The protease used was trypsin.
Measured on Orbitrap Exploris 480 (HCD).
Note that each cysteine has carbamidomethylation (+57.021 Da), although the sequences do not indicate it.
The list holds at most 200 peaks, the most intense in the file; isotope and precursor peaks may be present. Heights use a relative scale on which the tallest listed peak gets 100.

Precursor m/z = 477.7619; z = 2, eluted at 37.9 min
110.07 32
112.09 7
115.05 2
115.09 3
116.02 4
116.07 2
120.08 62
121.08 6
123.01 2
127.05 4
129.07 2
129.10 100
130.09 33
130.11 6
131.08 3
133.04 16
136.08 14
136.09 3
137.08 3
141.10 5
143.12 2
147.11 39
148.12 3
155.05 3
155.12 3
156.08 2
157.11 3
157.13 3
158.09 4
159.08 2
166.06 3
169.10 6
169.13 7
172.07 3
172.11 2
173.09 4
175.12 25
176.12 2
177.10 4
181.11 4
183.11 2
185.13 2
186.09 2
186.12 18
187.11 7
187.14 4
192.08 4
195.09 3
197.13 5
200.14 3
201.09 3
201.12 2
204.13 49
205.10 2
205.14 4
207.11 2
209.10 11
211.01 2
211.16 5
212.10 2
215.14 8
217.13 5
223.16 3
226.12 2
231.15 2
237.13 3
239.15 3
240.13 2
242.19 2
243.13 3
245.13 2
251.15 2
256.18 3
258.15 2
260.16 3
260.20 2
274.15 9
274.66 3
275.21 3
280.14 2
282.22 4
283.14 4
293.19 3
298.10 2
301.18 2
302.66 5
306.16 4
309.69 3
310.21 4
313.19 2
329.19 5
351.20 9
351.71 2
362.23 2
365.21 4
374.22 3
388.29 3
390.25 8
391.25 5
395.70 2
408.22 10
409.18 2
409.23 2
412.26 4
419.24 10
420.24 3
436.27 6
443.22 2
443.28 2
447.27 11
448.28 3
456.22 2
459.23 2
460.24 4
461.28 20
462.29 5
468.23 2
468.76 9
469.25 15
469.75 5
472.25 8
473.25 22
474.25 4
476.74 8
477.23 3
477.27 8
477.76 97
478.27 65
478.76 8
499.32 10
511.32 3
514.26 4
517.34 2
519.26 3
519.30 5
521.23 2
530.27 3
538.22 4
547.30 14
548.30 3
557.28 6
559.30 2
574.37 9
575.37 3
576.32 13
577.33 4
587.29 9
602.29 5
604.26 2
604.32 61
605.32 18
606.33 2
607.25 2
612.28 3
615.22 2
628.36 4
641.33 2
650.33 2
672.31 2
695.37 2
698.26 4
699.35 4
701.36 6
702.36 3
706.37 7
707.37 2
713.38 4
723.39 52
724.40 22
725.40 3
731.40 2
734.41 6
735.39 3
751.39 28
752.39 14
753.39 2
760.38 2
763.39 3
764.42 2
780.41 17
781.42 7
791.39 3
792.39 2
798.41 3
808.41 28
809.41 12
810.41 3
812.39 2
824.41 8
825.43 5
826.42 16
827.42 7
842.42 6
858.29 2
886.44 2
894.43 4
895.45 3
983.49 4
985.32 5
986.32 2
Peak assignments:
129.10 y1-18
477.76 prec(2+)
478.27 prec(2+) 13C
120.08 F immonium
604.32 b5
723.39 a6
204.13 y2
147.11 y1
130.09 y1-17
751.39 b6
808.41 b7
724.40 a6 13C
186.12 y2-18
605.32 b5 13C
780.41 a7
469.25 prec-17(2+)
547.30 b4
136.08 Y immonium
752.39 b6 13C
576.32 a5
809.41 b7 13C
419.24 b3
408.22 y4
351.20 y3
274.15 b4(2+)
468.76 prec-18(2+)
587.29 b5-17
187.11 y2-17
781.42 a7 13C
112.09 R-17 immonium
130.11 y1-18 13C
121.08 F immonium 13C
519.30 a4
302.66 b5(2+)
469.75 prec-17(2+) 13C
158.09 QG-28 internal
699.35 y6
177.10 GF-28 internal
205.14 y2 13C
577.33 a5 13C
420.24 b3 13C
810.41 b7 13C2
798.41 y7
137.08 Y immonium 13C
548.30 b4 13C
725.40 a6 13C2
791.39 b7-17
148.12 y1 13C
239.15 b2-17
256.18 b2
519.26 y5-17
530.27 b4-17
274.66 b4(2+) 13C
792.39 b7-17 13C
395.70 b7-18(2+)
753.39 b6 13C2
186.09 QG internal
205.10 GF internal
409.23 y4 13C
606.33 b5 13C2
Top hit: RVYQGFGK
Conf.: 0.99
Modifications: none
Calculated mass: 953.5083 Da
Error: +1.0 ppm
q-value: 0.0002
Order not fixed by the main ion series: none